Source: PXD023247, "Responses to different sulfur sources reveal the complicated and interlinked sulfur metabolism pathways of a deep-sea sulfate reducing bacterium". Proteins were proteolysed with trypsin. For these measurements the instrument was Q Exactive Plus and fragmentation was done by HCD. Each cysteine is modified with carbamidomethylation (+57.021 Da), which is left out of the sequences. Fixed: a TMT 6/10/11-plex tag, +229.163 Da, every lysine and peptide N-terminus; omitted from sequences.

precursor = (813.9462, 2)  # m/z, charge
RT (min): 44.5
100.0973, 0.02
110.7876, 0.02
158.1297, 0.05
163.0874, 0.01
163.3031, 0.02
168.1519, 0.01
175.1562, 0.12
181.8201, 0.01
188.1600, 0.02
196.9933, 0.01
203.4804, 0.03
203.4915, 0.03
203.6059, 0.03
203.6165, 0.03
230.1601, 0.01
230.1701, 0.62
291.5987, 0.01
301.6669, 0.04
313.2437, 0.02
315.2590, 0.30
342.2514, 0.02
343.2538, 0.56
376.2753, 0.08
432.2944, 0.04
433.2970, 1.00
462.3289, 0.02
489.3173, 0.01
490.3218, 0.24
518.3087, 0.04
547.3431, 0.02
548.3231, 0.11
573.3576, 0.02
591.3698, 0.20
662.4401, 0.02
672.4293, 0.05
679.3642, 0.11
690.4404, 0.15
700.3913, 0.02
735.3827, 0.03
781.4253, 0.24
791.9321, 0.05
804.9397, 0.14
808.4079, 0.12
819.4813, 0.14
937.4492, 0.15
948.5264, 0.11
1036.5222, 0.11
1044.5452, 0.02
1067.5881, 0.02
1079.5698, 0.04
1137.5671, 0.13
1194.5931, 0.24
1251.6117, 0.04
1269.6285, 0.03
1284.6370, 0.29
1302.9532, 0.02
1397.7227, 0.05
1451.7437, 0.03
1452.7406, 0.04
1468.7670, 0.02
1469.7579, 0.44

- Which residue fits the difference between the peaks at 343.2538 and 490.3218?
  The match is phenylalanine (F): gap 147.0680, residue mass 147.0684.

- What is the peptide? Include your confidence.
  {"IFTVEEMDGK": "firm, 99%"}

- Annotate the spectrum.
  433.2970 = y2+ | 230.1701 = intact tag | 343.2538 = b1+ | 315.2590 = a1+ | 1284.6370 = y9+ | 490.3218 = b2+ | 1194.5931 = b8+ | 591.3698 = b3+ | 937.4492 = y6+ | 690.4404 = b4+ | 819.4813 = b5+ | 804.9397 = p-H2O++ | 1137.5671 = y8+ | 808.4079 = y5+ | 548.3231 = y3+ | 679.3642 = y4+ | 1036.5222 = y7+ | 948.5264 = b6+ | 376.2753 = y1+ | 672.4293 = b4-H2O+ | 1079.5698 = b7+ | 1251.6117 = b9+ | 662.4401 = a4+ | 573.3576 = b3-H2O+ | 462.3289 = a2+

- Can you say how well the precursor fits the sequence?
  A theoretical m/z of 813.9443 puts the error at +2.3 ppm.

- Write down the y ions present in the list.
  y1, y2, y3, y4, y5, y6, y7, y8 and y9.